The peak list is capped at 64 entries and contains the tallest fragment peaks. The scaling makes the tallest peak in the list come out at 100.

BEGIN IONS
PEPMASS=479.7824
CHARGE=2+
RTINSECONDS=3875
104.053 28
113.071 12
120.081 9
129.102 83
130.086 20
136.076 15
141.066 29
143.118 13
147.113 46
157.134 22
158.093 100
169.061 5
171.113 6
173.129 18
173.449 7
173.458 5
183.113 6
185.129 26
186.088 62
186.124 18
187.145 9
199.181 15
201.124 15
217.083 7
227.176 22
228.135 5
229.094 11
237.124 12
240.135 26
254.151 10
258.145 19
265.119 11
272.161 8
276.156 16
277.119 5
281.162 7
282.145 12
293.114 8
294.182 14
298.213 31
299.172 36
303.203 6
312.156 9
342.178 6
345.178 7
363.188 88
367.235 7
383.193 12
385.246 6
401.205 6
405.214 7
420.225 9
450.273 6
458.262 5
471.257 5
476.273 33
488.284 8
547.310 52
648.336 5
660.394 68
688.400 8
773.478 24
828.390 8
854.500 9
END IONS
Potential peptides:
- NAILAISEK: 99%
Monoisotopic mass: 957.5495 Da; Precursor mass error: +0.8 ppm; Bonds covered: 7 of 8; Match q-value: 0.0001; Organism: Fusobacterium nucleatum
Annotated peaks: 129.102 (y1-H2O), 130.086 (y1-NH3), 147.113 (y1), 157.134 (internal AI-CO), 158.093 (a2), 169.061 (b2-NH3), 173.129 (internal IS-CO), 183.113 (internal IS-H2O), 185.129 (internal AI), 186.088 (b2), 199.181 (internal IL-CO), 201.124 (internal IS), 217.083 (internal SE), 227.176 (internal IL), 254.151 (internal AIS-H2O), 258.145 (y2-H2O), 272.161 (internal AIS), 276.156 (y2), 281.162 (b3-H2O), 282.145 (b3-NH3), 298.213 (internal AIL), 299.172 (b3), 345.178 (y3-H2O), 363.188 (y3), 385.246 (internal LAIS), 401.205 (internal AISE), 458.262 (y4-H2O), 476.273 (y4), 547.310 (y5), 660.394 (y6), 773.478 (y7)
Further peaks fit a co-eluting peptide: VAGKYEVSLNNIK/3 at m/z 478.94, with 171.113 (b2), 228.135 (b3), 488.284 (y4), 648.336 (b6), 688.400 (y6)

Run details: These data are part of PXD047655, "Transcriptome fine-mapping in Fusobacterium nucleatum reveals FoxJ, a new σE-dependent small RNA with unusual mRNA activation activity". Sample organism: Fusobacterium nucleatum subsp. nucleatum ATCC 23726. Digested with trypsin. The mass spectrometer used was Orbitrap Fusion, with HCD as the fragmentation method.